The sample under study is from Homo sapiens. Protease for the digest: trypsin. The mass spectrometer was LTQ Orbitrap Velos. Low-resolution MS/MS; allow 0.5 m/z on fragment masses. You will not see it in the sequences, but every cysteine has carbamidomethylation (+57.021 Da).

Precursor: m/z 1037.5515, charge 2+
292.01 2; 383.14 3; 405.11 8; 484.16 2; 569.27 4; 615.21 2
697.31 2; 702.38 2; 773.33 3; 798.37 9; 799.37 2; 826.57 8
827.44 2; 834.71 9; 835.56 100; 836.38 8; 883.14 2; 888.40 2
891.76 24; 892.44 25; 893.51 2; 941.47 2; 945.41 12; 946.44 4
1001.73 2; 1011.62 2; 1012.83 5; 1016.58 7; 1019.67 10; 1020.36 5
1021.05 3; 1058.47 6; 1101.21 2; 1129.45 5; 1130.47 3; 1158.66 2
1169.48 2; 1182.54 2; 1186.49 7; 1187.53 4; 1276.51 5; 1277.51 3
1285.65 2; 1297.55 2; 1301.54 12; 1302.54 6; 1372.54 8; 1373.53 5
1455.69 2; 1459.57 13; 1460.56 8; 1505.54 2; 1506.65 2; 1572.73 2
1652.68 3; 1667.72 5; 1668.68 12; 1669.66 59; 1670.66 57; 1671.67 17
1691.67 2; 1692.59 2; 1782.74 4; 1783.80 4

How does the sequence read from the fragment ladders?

The uncharged mass of the precursor at m/z 1037.5515 (2+) is 2073.088 Da.

y ions read from the C-terminal end; the starting point is water plus a proton (19.018):
y ion 383.14: +364.12 = residues left unassigned
y ion 569.27: +186.13 = perhaps W, or A + D, or E + G, or S + V (order unknown)
y ion 697.31: +128.04 = K/Q
y ion 798.37: +101.06 = T
y ion 945.41: +147.04 = F
y ion 1058.47: +113.06 = L/I
y ion 1186.49: +128.02 = K/Q
y ion 1301.54: +115.05 = D
y ion 1372.54: +71.00 = A
y ion 1459.57: +87.03 = S
y ion 1572.73: +113.16 = L/I
y ion 1669.66: +96.93 = P
y ion 1782.74: +113.08 = L/I
Gap between the last y ion and the whole peptide (MH+): 291.36 = perhaps C(+57.02) + M, or K/Q + Y (order unknown)

From the N-terminus, the b series, with one proton (1.007) as its origin:
b2 292.01: +291.00 = perhaps C(+57.02) + M, or K/Q + Y (order unknown)
b3 405.11: +113.10 = L/I
b5 615.21: +210.10 = perhaps L/I + P (order unknown)
b6 702.38: +87.17 = S
b7 773.33: +70.95 = A
b8 888.40: +115.07 = D
b10 1129.45: +241.05 = perhaps K/Q + L/I (order unknown)
b11 1276.51: +147.06 = F
b13 1505.54: +229.03 = perhaps D + N, or K/Q + T (order unknown)
b ion 1691.67: +186.13 = perhaps W, or A + D, or E + G, or S + V (order unknown)
From the last b ion to the whole peptide (MH+ - H2O): 364.42 = residues left unassigned

The steps fix <gap 291.00>LPLSAD(K/Q)LFT(K/Q)<gap 186.13><gap 364.12>, where a mass stands for residues that they leave open. L = Leu or Ile.

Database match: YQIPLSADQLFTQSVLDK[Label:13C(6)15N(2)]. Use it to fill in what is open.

291.00: YQ, 291.122 by calculation
186.13: SV, 186.100 by calculation
364.12: LDK[Label:13C(6)15N(2)], 364.220 by calculation
Calculated mass 2073.087 Da; observed 2073.088 Da.

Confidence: 0.99
Labelled peaks: 383.14 y3 | 569.27 y5 | 697.31 y6 | 798.37 y7 | 945.41 y8 | 1058.47 y9 | 1186.49 y10 | 1301.54 y11 | 1372.54 y12 | 1459.57 y13 | 1572.73 y14 | 1669.66 y15 | 835.56 y15++ | 1782.74 y16 | 892.44 y16++ | 292.01 b2 | 405.11 b3 | 615.21 b5 | 702.38 b6 | 773.33 b7 | 888.40 b8 | 1129.45 b10 | 1276.51 b11 | 1505.54 b13 | 1691.67 b15 | 1169.48 y10-NH3 | 1652.68 y15-NH3 | 484.16 b4-H2O | 799.37 y7 13C | 946.44 y8 13C | 1130.47 b10 13C | 1187.53 y10 13C | 1277.51 b11 13C | 1302.54 y11 13C | 1373.53 y12 13C | 1460.56 y13 13C | 1506.65 b13 13C | 1670.66 y15 13C | 1692.59 b15 13C | 1783.80 y16 13C